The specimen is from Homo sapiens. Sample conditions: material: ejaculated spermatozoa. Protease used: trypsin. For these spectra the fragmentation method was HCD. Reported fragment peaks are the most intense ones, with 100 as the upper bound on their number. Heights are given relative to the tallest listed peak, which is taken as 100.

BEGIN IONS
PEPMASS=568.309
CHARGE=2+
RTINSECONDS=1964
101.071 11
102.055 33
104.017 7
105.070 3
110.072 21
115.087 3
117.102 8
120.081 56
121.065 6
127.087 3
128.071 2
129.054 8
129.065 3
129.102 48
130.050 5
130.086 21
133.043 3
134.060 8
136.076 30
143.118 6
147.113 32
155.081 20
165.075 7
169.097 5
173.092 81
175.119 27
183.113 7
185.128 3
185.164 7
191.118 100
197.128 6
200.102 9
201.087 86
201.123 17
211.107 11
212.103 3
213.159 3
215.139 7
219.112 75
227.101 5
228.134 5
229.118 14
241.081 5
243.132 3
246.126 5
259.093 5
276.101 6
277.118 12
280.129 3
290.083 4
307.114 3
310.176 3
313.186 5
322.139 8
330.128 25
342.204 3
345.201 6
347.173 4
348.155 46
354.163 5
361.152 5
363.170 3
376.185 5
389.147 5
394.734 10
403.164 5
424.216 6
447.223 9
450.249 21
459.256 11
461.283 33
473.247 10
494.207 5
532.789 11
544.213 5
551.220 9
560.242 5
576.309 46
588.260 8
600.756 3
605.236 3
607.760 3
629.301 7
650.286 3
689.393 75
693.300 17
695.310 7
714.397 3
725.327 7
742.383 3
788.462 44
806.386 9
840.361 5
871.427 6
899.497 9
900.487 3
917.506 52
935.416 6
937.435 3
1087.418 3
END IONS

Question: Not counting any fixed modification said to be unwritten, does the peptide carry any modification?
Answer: Modifications to report: none.

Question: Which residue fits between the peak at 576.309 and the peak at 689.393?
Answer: Gap 113.084: leucine or isoleucine (L/I), residue mass 113.084.

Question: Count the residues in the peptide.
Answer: Number of residues: 10.

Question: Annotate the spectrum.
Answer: Imm-E at 102.055 | Imm-F at 120.081 | y1+ at 175.119 | internal VL-CO at 185.164 | a2+ at 191.118 | internal EV-CO at 201.123 | internal EV-H2O at 211.107 | internal VL at 213.159 | b2+ at 219.112 | internal EV at 229.118 | internal FE at 277.118 | internal EVL at 342.204 | y6++ at 345.201 | b3+ at 348.155 | internal FEV at 376.185 | y7++ at 394.734 | b4+ at 447.223 | y8-H2O++ at 450.249 | y8++ at 459.256 | y4+ at 461.283 | y9++ at 532.789 | y5+ at 576.309 | y6+ at 689.393 | y7+ at 788.462 | y8-H2O+ at 899.497 | y8+ at 917.506

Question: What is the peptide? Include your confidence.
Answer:
  AFEVLDSAKR | confident, 99%